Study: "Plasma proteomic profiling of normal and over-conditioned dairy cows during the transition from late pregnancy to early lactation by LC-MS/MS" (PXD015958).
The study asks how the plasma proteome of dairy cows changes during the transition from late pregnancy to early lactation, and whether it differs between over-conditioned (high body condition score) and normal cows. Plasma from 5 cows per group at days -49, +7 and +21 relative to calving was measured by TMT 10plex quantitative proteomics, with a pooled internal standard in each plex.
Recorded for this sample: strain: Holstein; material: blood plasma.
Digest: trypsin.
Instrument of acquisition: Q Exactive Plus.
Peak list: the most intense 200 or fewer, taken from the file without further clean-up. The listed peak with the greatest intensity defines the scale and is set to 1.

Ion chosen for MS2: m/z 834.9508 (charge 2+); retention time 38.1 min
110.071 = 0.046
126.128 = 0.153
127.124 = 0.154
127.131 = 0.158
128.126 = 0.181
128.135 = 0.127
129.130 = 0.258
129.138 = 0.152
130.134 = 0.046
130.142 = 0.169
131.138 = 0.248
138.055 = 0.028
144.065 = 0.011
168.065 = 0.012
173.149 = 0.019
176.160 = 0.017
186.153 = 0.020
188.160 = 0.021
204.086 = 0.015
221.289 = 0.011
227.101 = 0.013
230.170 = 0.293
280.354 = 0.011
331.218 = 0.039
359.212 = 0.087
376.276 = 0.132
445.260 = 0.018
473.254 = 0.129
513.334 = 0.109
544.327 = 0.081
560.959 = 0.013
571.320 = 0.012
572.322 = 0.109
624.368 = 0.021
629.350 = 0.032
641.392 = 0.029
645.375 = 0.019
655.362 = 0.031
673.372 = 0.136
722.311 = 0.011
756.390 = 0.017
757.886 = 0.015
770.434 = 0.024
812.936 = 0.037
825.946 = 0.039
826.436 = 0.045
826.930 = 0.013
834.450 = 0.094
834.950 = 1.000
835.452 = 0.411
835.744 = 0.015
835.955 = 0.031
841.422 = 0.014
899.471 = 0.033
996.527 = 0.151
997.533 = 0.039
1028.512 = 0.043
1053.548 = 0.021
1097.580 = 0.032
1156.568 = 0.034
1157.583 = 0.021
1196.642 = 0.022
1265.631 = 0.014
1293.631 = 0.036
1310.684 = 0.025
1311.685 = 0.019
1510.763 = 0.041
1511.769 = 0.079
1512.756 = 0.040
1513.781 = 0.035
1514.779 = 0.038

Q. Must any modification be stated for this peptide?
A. Yes, this peptide has a TMT 6/10/11-plex tag on the N-terminus and a TMT 6/10/11-plex tag on K10.

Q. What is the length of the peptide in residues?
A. The peptide is 10 residues long.

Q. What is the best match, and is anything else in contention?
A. (tmt)-ENVTPEEQHK(tmt)
ID confidence: almost certain, 99%

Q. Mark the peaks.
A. {"110.071": "imm. H", "126.128": "tag reporter", "127.124": "tag reporter", "127.131": "tag reporter", "128.126": "tag reporter", "128.135": "tag reporter", "129.130": "tag reporter", "129.138": "tag reporter", "130.134": "tag reporter", "130.142": "tag reporter", "131.138": "tag reporter", "227.101": "int PE", "230.170": "tag ion", "331.218": "a1", "359.212": "b1", "376.276": "y1", "445.260": "a2", "473.254": "b2", "513.334": "y2", "544.327": "a3", "572.322": "b3", "624.368": "y3-NH3", "641.392": "y3", "645.375": "a4", "655.362": "b4-H2O", "673.372": "b4", "770.434": "b5", "825.946": "precursor-H2O++", "826.436": "precursor-NH3++", "834.950": "precursor++", "835.452": "precursor++ isotope", "835.955": "precursor++ 2nd isotope", "899.471": "b6", "996.527": "y6", "997.533": "y6 isotope", "1028.512": "b7", "1097.580": "y7", "1156.568": "b8", "1196.642": "y8", "1265.631": "a9", "1293.631": "b9", "1310.684": "y9", "1311.685": "y9 isotope"}

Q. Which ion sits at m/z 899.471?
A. That's b6 at m/z 899.471, in other words the first 6 residues (ENVTPE), charge 1+.

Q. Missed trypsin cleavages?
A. It has none.